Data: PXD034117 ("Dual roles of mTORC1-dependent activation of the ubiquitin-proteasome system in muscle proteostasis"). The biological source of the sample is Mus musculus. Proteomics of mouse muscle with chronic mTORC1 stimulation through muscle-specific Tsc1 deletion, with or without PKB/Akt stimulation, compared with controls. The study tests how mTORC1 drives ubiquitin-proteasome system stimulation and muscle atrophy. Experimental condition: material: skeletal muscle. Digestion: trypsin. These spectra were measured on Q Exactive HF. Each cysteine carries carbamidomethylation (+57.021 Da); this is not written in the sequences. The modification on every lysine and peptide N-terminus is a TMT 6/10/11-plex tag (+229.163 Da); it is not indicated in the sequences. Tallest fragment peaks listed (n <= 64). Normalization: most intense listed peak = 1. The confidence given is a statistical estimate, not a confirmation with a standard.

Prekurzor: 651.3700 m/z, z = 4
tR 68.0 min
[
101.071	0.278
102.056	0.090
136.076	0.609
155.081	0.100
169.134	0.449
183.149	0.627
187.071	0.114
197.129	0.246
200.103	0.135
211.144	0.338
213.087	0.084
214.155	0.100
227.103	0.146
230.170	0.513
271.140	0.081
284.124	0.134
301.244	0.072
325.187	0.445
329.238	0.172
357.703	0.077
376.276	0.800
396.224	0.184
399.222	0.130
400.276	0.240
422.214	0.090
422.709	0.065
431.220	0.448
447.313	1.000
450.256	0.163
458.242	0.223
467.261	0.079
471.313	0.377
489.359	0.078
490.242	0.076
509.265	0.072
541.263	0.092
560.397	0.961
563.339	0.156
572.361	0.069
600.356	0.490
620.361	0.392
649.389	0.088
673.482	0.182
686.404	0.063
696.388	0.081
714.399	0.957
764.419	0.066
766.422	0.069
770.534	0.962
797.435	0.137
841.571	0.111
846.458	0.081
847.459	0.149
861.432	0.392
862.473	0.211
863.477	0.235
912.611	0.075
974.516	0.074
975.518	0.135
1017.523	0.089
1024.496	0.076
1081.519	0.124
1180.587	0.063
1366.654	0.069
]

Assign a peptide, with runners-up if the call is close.
VAAENM[Oxidation]YGVGEPVQAAPIIAK (90%)

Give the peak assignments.
immonium Q at 101.07, immonium E at 102.06, immonium Y at 136.08, int PV-CO at 169.13, int PI-CO at 183.15, int GE at 187.07, int PV at 197.13, int QA at 200.10, int PI at 211.14, int EP at 227.10, intact tag at 230.17, int QAA at 271.14, int GEP at 284.12, a1 at 301.24, int PVQ at 325.19, b1 at 329.24, y1 at 376.28, int PVQA at 396.22, b2 at 400.28, y2 at 447.31, int PVQAA at 467.26, b3 at 471.31, y3 at 560.40, a4 at 572.36, b4 at 600.36, y4 at 673.48, a5 at 686.40, b5-H2O at 696.39, b5 at 714.40, y5 at 770.53, b6-CH4SO at 797.44, y6 at 841.57, b6 at 861.43, y7 at 912.61, b8-CH4SO at 1017.52, b7 at 1024.50, b8 at 1081.52, b9 at 1180.59, b11 at 1366.65
Another precursor seems to contribute: GYLGPEQLPDCLK, charge 3, m/z 650.03; its peaks: b2 at 450.26, y2 at 489.36, b3 at 563.34, b4 at 620.36, y3 at 649.39, y4 at 764.42, b6 at 846.46, b7 at 974.52